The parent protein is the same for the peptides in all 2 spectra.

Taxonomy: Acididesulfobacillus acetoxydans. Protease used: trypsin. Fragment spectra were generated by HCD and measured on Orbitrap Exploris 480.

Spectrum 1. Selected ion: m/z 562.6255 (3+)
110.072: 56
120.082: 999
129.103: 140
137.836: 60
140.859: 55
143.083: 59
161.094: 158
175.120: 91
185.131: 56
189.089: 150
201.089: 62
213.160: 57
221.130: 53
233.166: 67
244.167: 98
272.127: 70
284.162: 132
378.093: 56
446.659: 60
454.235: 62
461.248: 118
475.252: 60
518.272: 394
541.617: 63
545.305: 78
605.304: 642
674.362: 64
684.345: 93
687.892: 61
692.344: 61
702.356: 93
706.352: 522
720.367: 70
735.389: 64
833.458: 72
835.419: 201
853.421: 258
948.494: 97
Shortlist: {"TSLAEAFLFTSGATNR": 0.99}
Peak labels: 120.082 is imm F; 605.304 is y6; 706.352 is y7; 518.272 is y5; 853.421 is y8; 835.419 is y8-H2O; 161.094 is a2; 189.089 is b2; 284.162 is b3-H2O; 461.248 is y4; 948.494 is y9-H2O; 702.356 is b7-H2O; 175.120 is y1; 720.367 is b7; 272.127 is int AEA; 201.089 is int AE; 185.131 is int LA

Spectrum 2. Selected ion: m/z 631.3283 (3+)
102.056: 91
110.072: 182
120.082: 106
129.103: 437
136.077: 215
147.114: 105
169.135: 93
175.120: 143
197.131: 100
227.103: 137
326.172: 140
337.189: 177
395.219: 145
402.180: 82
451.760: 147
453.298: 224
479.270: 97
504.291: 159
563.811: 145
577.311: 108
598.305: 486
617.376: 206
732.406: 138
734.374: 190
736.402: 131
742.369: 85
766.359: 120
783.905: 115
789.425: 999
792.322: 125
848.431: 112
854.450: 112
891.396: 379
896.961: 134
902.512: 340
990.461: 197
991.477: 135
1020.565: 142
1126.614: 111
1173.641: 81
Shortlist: {"VPEVFM(ox)GDVIGDLNSKR": 0.99}
Peak labels: 789.425 is y7; 598.305 is y16^3; 891.396 is b8; 902.512 is y8; 617.376 is y5; 990.461 is b9; 734.374 is y13^2; 504.291 is y4; 451.760 is y8^2; 395.219 is y7^2; 175.120 is y1; 326.172 is b3; 732.406 is y6; 227.103 is int PE; 896.961 is y16^2; 783.905 is y14^2; 848.431 is y15^2; 120.082 is imm F; 197.131 is b2; 169.135 is a2; 102.056 is imm E; 1173.641 is y11

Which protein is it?
Elongation factor G (DEACI_2069, A0A8S0VWZ4).

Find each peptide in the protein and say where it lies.
TSLAEAFLFTSGATNR (23-38), VPEVFMGDVIGDLNSKR (588-604).

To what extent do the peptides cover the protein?
They account for 33 of the protein's 673 residues (5%).